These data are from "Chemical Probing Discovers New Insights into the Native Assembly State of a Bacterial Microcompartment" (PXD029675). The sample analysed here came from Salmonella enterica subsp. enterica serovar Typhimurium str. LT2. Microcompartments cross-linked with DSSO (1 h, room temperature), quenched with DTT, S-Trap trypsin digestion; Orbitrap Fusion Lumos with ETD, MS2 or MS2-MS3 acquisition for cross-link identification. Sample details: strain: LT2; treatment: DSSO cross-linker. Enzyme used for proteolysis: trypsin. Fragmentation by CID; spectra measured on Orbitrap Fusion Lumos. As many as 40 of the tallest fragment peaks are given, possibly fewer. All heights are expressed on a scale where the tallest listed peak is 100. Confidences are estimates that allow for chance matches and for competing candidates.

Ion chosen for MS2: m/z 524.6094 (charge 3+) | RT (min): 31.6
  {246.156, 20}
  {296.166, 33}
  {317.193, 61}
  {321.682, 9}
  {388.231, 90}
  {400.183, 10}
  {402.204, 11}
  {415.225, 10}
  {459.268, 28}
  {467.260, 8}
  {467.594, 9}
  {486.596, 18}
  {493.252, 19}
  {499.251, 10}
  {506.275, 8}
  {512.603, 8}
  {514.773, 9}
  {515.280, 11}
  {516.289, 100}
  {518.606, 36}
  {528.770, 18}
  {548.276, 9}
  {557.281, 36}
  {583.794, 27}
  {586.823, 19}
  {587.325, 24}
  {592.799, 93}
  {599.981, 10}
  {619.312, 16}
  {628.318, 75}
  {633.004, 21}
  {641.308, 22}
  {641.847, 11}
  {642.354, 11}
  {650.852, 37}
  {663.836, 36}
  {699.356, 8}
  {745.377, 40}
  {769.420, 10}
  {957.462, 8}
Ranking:
1. GDVGAVKAATDAGAAAAR (99%)
Formula: C64H110N22O24 | Precursor error: +0.0 ppm | Explained intensity: 80% | Bonds covered: 12 of 17 | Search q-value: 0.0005
Peak labels: y2 (246.156); y3 (317.193); y4 (388.231); y5 (459.268); y6 (516.289); y7 (587.325); y9++ (402.204); y13++ (586.823); y15++ (650.852); y16+++ (467.260); b5 (400.183); b6 (499.251); b9 (769.420); b11++ (493.252); b12++ (528.770); b13++ (557.281); b14++ (592.799); b15++ (628.318); b16++ (663.836); b17++ (699.356); y15-H2O++ (641.847); b13-H2O++ (548.276); b14-H2O++ (583.794); b15-H2O++ (619.312); p-H2O+++ (518.606); y16+++ M+1 (467.594); y15-H2O++ M+1 (642.354)